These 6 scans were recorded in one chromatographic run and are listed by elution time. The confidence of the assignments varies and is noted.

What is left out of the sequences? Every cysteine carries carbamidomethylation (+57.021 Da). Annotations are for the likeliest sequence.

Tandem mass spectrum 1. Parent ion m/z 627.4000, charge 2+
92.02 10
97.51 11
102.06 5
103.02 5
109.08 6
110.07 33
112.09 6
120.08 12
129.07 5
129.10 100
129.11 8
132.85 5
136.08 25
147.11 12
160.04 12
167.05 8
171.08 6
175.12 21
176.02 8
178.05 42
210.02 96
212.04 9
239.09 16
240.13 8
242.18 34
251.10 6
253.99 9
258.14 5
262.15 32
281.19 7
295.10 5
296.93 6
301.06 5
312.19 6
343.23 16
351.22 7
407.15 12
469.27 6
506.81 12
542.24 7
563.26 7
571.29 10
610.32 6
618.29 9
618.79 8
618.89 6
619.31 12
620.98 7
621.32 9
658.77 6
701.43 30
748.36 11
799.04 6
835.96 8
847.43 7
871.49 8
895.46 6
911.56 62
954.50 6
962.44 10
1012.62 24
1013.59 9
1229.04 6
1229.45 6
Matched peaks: 147.11 = y1; 701.43 = y6; 351.22 = y6^2+; 911.56 = y8; 1012.62 = y9; 506.81 = y9^2+; 242.18 = b2; 343.23 = b3; 129.10 = y1-H2O; 618.89 = prec-NH3^2+; 312.19 = internal-TPI; 112.09 = R-NH3 immonium; 129.11 = R immonium
Putative peptide: IKTPIPTSLRK (0.55); or another sequence or form (0.45)

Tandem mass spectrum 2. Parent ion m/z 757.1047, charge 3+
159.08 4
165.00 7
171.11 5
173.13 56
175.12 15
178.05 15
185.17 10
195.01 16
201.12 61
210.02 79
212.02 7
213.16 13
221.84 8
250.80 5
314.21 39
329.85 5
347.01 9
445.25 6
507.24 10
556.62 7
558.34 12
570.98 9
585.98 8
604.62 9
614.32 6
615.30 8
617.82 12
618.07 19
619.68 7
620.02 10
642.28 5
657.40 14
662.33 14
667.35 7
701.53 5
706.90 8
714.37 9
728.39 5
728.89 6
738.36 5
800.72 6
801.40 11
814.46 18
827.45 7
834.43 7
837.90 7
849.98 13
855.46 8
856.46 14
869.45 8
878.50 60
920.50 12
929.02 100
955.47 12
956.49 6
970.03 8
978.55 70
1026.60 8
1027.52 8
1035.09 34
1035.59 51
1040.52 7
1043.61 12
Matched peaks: 175.12 = y1; 814.46 = y15^2+; 849.98 = y16^2+; 878.50 = y17^2+; 929.02 = y18^2+; 978.55 = y19^2+; 1035.09 = y20^2+; 201.12 = b2; 314.21 = b3; 970.03 = b20^2+; 920.50 = y18-NH3^2+; 173.13 = a2; 159.08 = internal-TG; 171.11 = internal-GI; 185.17 = internal-VI-CO; 213.16 = internal-VI; 1035.59 = y20^2+ isotope
Putative peptide: TVIVTGANTGIGKQTALELARR (0.90)
Elemental formula: C97H173N31O31
Precursor error: +0.4 ppm
Share of listed intensity explained: 55%
Cleavages seen: 8 of 21
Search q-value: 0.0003
Protein's organism: Homo sapiens

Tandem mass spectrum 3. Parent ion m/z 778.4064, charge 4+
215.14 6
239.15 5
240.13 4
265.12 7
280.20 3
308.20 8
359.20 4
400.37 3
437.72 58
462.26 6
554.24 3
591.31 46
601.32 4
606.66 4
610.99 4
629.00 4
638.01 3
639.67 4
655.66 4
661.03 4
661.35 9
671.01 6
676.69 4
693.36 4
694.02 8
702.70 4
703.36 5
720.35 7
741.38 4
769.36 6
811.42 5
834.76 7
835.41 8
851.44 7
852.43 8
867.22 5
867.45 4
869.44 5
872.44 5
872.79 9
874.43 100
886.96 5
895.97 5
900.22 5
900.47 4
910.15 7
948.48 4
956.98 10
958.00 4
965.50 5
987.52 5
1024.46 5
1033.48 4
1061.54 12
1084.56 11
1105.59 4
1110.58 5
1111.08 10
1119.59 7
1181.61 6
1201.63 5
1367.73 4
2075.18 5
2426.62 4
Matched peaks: 462.26 = y4; 591.31 = y5; 720.35 = y6; 874.43 = y8; 437.72 = y8^2+; 987.52 = y9; 1084.56 = y10; 1181.61 = y11; 869.44 = b8; 965.50 = b17^2+; 239.15 = b2-H2O; 240.13 = b2-NH3; 851.44 = b8-H2O; 852.43 = b8-NH3; 948.48 = b9-H2O; 956.98 = b17-NH3^2+; 1110.58 = b20-NH3^2+; 308.20 = internal-PPI; 1111.08 = b20-NH3^2+ isotope
Putative peptide: QKVEQNAAPSHTKFSIYPPIPGEESSLR (0.90)
Elemental formula: C138H216N38O44
Precursor error: +4.2 ppm
Share of listed intensity explained: 57%
Cleavages seen: 8 of 27
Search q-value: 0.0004
Protein's organism: Homo sapiens

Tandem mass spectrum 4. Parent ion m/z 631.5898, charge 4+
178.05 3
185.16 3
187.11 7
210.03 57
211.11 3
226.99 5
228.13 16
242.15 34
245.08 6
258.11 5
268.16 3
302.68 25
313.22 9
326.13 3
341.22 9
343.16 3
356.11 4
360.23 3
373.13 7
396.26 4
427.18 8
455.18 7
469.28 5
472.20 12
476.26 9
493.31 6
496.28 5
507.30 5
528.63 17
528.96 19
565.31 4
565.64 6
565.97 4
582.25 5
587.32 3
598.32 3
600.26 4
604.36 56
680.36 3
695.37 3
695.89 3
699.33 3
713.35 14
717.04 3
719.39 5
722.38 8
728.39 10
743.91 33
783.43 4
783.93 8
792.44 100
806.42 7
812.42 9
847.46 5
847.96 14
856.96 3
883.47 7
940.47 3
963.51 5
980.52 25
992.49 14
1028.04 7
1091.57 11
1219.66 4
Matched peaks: 360.23 = y3; 507.30 = y4; 604.36 = y5; 302.68 = y5^2+; 719.39 = y6; 806.42 = y7; 992.49 = y8; 1091.57 = y9; 1219.66 = y10; 743.91 = y13^2+; 496.28 = y13^3+; 792.44 = y14^2+; 528.63 = y14^3+; 963.51 = y17^2+; 1028.04 = y18^2+; 242.15 = b3; 341.22 = b4; 469.28 = b5; 598.32 = b6; 713.35 = b7; 812.42 = b8; 940.47 = b9; 783.43 = y14-H2O^2+; 783.93 = y14-NH3^2+; 847.46 = y15-H2O^2+; 847.96 = y15-NH3^2+; 313.22 = a4; 228.13 = internal-VQ; 245.08 = internal-ED; 258.11 = internal-QE; 268.16 = internal-PGL; 343.16 = internal-DVQ; 373.13 = internal-QED; 396.26 = internal-PGLK; 472.20 = internal-VQED; 493.31 = internal-PPGLK; 528.96 = y14^3+ isotope
Putative peptide: AGIVQEDVQPPGLKVWSDPFGRK (0.99)
Elemental formula: C115H179N31O33
Precursor error: +0.8 ppm
Share of listed intensity explained: 71%
Cleavages seen: 16 of 22
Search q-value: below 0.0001

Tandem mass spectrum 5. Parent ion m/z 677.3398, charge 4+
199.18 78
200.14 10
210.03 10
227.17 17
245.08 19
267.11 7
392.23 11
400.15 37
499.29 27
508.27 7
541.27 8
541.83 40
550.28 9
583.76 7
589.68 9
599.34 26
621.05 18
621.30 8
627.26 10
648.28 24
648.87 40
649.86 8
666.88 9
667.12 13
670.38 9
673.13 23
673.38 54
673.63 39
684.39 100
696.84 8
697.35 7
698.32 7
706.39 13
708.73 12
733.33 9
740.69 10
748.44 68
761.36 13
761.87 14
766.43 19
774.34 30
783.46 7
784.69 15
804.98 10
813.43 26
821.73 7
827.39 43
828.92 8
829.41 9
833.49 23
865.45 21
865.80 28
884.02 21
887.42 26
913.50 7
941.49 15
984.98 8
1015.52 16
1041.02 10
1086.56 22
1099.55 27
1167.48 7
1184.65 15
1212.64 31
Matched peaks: 400.15 = y3; 627.26 = y5; 774.34 = y6; 887.42 = y7; 1015.52 = y8; 508.27 = y8^2+; 1086.56 = y9; 828.92 = y14^2+; 784.69 = y20^3+; 827.39 = y21^3+; 227.17 = b2; 696.84 = b12^2+; 761.36 = b13^2+; 245.08 = y2-H2O; 199.18 = a2; 761.87 = b13^2+ isotope; 829.41 = y14^2+ isotope
Putative peptide: IIKDGEQHEDLNEVAKLFNIHED (0.99)
Elemental formula: C118H184N32O41
Precursor error: +0.2 ppm
Share of listed intensity explained: 29%
Cleavages seen: 11 of 22
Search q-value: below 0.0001
Probable second peptide in the scan: ISVREPMQTGIKAVDSLVPIGRGQR, 4+, precursor 677.63. Ions: 783.46 = y7; 813.43 = b7; 941.49 = b8; 1099.55 = b10; 1212.64 = b11

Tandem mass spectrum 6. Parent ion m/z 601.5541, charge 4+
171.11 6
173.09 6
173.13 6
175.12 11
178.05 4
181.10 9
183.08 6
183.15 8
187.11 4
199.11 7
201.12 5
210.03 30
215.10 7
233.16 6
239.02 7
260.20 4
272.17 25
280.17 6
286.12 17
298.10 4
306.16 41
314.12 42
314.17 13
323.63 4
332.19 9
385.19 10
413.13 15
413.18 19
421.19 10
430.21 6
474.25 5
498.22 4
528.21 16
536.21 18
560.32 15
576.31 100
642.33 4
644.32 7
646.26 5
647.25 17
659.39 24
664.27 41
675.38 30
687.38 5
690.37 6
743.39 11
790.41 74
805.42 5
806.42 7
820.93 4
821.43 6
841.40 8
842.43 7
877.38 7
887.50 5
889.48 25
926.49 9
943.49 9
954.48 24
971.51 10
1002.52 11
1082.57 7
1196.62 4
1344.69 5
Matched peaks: 175.12 = y1; 306.16 = y2; 421.19 = y3; 536.21 = y4; 664.27 = y5; 877.38 = y8; 841.40 = b7; 954.48 = b8; 1082.57 = b9; 690.37 = b12^2+; 820.93 = b15^2+; 646.26 = y5-H2O; 647.25 = y5-NH3; 323.63 = y5-H2O^2+; 926.49 = a8; 821.43 = b15^2+ isotope
Putative peptide: FGERGFFIKPTVFGGVQDDMR (0.99)
Elemental formula: C110H163N29O30S
Precursor error: +1.3 ppm
Share of listed intensity explained: 25%
Cleavages seen: 11 of 20
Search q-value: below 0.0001
Protein's organism: Homo sapiens

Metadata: The study covers Homo sapiens and Mus musculus. Enzymatic digestion was performed using trypsin. Mass spectrometer used: Q Exactive.